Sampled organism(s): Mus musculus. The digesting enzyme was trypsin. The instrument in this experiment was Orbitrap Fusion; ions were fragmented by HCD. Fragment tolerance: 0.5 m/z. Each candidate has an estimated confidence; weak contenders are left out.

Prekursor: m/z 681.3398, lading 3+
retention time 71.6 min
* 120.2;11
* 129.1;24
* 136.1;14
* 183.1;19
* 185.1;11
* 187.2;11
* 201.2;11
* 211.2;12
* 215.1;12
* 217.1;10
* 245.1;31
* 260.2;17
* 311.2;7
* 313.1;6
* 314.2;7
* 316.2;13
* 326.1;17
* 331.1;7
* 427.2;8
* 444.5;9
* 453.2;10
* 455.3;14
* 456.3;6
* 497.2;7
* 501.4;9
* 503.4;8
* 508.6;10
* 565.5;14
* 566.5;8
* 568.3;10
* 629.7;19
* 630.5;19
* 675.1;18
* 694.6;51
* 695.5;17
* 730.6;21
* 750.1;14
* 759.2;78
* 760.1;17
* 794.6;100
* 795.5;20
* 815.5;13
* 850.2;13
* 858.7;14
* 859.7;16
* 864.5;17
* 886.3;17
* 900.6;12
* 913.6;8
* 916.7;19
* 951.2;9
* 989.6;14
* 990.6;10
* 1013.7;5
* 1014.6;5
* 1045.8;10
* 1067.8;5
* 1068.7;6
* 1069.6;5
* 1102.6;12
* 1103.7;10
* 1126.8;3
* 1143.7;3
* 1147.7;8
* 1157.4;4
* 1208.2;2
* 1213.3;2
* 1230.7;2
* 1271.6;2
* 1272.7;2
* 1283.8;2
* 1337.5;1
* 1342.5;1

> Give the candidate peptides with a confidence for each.
(pyro)-QVDEAEEEIERLDSLRK
Certainty: 0.99
Other contenders: none

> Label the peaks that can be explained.
503.4 -> y4; 444.5 -> y7^2+; 565.5 -> y9^2+; 629.7 -> y10^2+; 694.6 -> y11^2+; 759.2 -> y12^2+; 794.6 -> y13^2+; 916.7 -> y15^2+; 211.2 -> b2; 326.1 -> b3; 455.3 -> b4; 129.1 -> y1-18; 750.1 -> y12-18^2+; 183.1 -> a2; 427.2 -> a4; 456.3 -> b4 13C

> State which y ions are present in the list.
y4, y7, y9, y10, y11, y12, y13 and y15.

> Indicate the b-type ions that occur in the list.
b2, b3 and b4.